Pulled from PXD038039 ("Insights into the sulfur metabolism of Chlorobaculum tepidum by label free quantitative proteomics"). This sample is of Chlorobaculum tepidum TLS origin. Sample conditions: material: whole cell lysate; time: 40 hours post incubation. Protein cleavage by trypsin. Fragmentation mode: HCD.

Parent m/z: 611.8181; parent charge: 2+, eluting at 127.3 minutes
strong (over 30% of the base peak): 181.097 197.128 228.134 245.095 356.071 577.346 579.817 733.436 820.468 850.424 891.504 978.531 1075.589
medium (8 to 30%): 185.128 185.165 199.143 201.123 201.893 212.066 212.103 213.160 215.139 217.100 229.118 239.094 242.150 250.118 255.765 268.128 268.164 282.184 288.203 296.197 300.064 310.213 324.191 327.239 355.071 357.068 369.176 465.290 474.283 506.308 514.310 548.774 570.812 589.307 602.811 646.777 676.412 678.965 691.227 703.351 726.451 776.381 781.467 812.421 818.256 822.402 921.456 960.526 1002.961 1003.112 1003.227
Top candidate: M(ox)PSASGVAAIFR
Reliability: 99%
Formula: C53H87N15O16S
Mass error: +3.3 ppm
Matched intensity: 48%
Bonds covered: 8 of 11
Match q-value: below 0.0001
From protein: Uncharacterized protein (CT2147, Q8KAK9)
Position in protein: 368-379
Precursor neutral mass: 1221.622 Da
Peak annotations: 820.468 y8, 579.817 prec-CH4SO 2+, 891.504 y9, 978.531 y10, 733.436 y7, 577.346 y5, 245.095 b2, 181.097 b2-CH4SO, 1075.589 y11, 228.134 internal GVA, 960.526 y10-H2O, 506.308 y4, 268.128 b3-CH4SO, 602.811 prec-H2O 2+, 676.412 y6, 242.150 internal VAA, 217.100 a2